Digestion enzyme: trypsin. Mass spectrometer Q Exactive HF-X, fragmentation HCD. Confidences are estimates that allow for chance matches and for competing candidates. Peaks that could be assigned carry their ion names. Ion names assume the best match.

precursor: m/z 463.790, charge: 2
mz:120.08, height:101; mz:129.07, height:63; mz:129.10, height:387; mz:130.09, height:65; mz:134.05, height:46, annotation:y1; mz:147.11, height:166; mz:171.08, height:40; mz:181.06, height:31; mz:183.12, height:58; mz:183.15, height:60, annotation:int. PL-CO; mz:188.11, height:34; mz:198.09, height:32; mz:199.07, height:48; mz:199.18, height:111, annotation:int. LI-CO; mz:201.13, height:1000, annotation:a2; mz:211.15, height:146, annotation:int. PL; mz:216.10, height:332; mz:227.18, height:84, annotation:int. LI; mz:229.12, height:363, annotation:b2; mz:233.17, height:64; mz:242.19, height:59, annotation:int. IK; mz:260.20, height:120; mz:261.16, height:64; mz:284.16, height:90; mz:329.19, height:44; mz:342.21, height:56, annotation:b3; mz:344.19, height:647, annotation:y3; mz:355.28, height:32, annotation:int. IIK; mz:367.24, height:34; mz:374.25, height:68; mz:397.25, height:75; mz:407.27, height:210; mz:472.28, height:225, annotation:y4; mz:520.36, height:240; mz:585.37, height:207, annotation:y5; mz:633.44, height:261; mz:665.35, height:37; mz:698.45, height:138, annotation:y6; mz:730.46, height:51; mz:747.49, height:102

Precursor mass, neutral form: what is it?
The calculation (m/z − 1.00728) × 2 returns 925.565 Da.

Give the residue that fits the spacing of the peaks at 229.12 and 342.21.
Observed difference: 113.09. Matching residue: leucine or isoleucine (L/I). Residue mass: 113.08.

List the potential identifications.
DLIIKPLD (confidence 99%)

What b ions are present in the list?
b2 and b3.